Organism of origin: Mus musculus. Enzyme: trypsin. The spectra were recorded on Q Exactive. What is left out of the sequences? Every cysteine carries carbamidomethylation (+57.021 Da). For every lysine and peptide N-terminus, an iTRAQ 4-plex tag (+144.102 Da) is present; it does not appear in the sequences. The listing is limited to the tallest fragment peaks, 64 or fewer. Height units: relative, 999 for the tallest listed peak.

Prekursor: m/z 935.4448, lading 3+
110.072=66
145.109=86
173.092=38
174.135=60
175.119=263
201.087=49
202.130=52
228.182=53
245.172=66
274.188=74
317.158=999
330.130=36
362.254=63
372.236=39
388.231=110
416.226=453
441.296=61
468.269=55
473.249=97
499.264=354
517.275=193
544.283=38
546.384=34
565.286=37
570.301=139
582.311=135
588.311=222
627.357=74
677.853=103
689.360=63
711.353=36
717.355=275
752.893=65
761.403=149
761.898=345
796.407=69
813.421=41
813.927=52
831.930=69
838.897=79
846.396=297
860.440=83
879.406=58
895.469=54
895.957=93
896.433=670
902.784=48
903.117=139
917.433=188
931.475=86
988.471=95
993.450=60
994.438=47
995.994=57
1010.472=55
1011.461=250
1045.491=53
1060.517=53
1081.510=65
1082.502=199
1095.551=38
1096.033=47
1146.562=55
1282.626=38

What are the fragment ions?
317.158 (b2) | 896.433 (y8) | 416.226 (b3) | 499.264 (b4-18) | 846.396 (b7) | 717.355 (b6) | 175.119 (y1) | 588.311 (b5) | 517.275 (b4) | 917.433 (b8) | 761.403 (y13(2+)) | 570.301 (b5-18) | 903.117 (parent-98(3+) M+1) | 582.311 (y5) | 388.231 (a3) | 988.471 (b9) | 145.109 (cleaved tag) | 274.188 (y2) | 110.072 (imm(H)) | 752.893 (y13-17(2+)) | 1081.510 (y10) | 689.360 (a6) | 441.296 (internal PAK) | 174.135 (a1) | 993.450 (y9-17) | 879.406 (y8-17) | 468.269 (y4) | 1010.472 (y9) | 895.469 (y17-98(2+)) | 1045.491 (b10) | 813.927 (b15-98(2+) M+1) | 202.130 (b1) | 201.087 (internal AE) | 902.784 (parent-98(3+)) | 813.421 (b15-98(2+)) | 1095.551 (y21-98(2+)) | 173.092 (internal TA) | 565.286 (y5-17) | 711.353 (y6) | 330.130 (internal AEE)

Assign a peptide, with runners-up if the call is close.
1. GDVTAEEAAGAS(+79.97)PAKANGQENGHVR | almost certain, 99%

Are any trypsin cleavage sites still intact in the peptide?
Cleavage was missed after K15, for a total of 1.